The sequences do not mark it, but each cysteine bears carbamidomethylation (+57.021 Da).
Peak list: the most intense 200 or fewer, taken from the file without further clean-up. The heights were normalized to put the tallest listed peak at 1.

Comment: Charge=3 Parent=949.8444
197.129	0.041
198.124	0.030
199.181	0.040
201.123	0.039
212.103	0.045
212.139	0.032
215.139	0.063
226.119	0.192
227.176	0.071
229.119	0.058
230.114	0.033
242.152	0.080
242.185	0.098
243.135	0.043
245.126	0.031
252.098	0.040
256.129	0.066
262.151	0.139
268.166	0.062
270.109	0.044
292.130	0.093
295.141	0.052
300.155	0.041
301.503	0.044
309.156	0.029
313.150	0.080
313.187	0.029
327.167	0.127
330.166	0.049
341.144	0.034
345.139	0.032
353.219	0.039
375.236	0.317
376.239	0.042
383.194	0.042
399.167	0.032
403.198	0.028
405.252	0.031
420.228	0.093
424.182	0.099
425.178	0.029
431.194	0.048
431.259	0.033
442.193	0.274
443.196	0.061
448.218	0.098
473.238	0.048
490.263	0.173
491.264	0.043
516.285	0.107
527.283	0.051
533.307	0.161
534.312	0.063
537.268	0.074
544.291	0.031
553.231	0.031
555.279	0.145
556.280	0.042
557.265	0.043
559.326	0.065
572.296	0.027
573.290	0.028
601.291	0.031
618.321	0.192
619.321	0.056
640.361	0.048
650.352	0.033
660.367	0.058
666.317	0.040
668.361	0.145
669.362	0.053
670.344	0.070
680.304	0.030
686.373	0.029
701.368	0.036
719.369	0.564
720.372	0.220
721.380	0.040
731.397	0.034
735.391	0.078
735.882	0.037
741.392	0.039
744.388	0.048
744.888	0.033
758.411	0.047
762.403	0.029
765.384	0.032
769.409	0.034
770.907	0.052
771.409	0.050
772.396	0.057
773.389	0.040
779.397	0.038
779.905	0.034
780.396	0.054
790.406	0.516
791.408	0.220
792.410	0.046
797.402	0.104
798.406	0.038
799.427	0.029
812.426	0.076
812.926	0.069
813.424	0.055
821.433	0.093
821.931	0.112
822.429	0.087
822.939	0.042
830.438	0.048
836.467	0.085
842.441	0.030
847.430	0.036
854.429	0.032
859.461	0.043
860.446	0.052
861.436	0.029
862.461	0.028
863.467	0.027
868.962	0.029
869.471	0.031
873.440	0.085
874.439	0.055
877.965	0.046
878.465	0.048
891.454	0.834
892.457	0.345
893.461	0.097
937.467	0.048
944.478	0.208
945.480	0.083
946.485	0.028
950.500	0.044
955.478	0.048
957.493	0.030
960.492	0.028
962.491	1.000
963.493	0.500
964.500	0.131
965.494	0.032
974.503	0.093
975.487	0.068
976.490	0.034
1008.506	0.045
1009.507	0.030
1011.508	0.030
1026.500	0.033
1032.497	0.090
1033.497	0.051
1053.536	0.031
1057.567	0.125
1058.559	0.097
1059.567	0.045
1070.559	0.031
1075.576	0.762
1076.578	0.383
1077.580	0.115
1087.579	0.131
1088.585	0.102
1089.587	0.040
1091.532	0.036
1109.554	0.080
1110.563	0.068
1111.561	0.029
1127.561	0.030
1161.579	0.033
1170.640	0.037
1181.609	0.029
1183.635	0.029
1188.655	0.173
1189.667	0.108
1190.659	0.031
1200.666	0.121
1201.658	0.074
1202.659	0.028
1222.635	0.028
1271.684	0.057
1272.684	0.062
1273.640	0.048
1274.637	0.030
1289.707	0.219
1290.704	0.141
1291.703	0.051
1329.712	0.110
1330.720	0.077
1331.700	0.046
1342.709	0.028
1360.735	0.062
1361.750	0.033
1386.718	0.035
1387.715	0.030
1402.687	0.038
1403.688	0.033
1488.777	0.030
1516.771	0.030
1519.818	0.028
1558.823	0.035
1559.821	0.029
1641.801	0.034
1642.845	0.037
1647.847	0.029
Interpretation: LKYQPQTDLLEGTATLLATATQDLSR
Conf.: very strong
Formula: C124H207N33O43
Calculated monoisotopic mass: 2846.5026 Da
Explained intensity: 75%
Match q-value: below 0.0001
Measured neutral mass: 2846.511 Da
Order not shown by the fragments: L1-K2, P5-Q6, S25-R26
Annotation: 197.129 = internal-TL-H2O | 198.124 = internal-QP-CO | 199.181 = internal-LL-CO | 201.123 = internal-LS | 212.103 = internal-QT-H2O | 215.139 = internal-TL | 226.119 = internal-QP | 227.176 = internal-LL | 229.119 = internal-DL | 230.114 = internal-QT | 242.185 = b2 | 243.135 = internal-LE | 245.126 = y2-NH3 | 262.151 = y2 | 292.130 = internal-YQ | 300.155 = internal-LEG | 309.156 = internal-PQT-H2O | 327.167 = internal-PQT | 330.166 = internal-TDL | 345.139 = internal-QTD | 375.236 = y3 | 376.239 = y3 M+1 | 405.252 = b3 | 442.193 = internal-PQTD | 443.196 = internal-PQTD M+1 | 473.238 = y4-NH3 | 490.263 = y4 | 491.264 = y4 M+1 | 516.285 = b4-NH3 | 533.307 = b4 | 534.312 = b4 M+1 | 544.291 = b9++ | 555.279 = internal-PQTDL | 556.280 = internal-PQTDL M+1 | 601.291 = y5-NH3 | 618.321 = y5 | 619.321 = y5 M+1 | 668.361 = internal-PQTDLL | 669.362 = internal-PQTDLL M+1 | 701.368 = y6-H2O | 719.369 = y6 | 720.372 = y6 M+1 | 721.380 = y6 M+2 | 731.397 = y14++ | 735.391 = b13-H2O++ | 735.882 = b13-NH3++ | 741.392 = b6-NH3 | 744.388 = b13++ | 744.888 = b13++ M+1 | 758.411 = b6 | 770.907 = b14-H2O++ | 771.409 = b14-H2O++ M+1 | 772.396 = y7-H2O | 773.389 = y7-NH3 | 790.406 = y7 | 791.408 = y7 M+1 | 792.410 = y7 M+2 | 821.433 = b15-H2O++ | 821.931 = b15-NH3++ | 822.429 = b15-NH3++ M+1 | 830.438 = b15++ | 842.441 = b7-NH3 | 859.461 = b7 | 873.440 = y8-H2O | 874.439 = y8-H2O M+1 | 877.965 = b16-H2O++ | 878.465 = b16-H2O++ M+1 | 891.454 = y8 | 892.457 = y8 M+1 | 893.461 = y8 M+2 | 944.478 = y9-H2O | 945.480 = y9-H2O M+1 | 946.485 = y9-H2O M+2 | 962.491 = y9 | 963.493 = y9 M+1 | 964.500 = y9 M+2 | 974.503 = b8 | 1057.567 = y10-H2O | 1070.559 = b9-NH3 | 1075.576 = y10 | 1076.578 = y10 M+1 | 1077.580 = y10 M+2 | 1087.579 = b9 | 1088.585 = b9 M+1 | 1089.587 = b9 M+2 | 1170.640 = y11-H2O | 1183.635 = b10-NH3 | 1188.655 = y11 | 1189.667 = y11 M+1 | 1200.666 = b10 | 1271.684 = y12-H2O | 1272.684 = y12-NH3 | 1289.707 = y12 | 1290.704 = y12 M+1 | 1291.703 = y12 M+2 | 1329.712 = b11 | 1330.720 = b11 M+1 | 1360.735 = y13 | 1361.750 = y13 M+1 | 1386.718 = b12 | 1387.715 = b12 M+1 | 1558.823 = b14 | 1559.821 = b14 M+1 | 1642.845 = b15-NH3 | 1647.847 = y16

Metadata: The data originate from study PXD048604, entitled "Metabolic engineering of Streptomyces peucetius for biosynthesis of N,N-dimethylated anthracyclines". organism=Streptomyces peucetius subsp. caesius. The peptides result from digestion with trypsin. MS2 spectra: HCD, acquired on Q Exactive HF.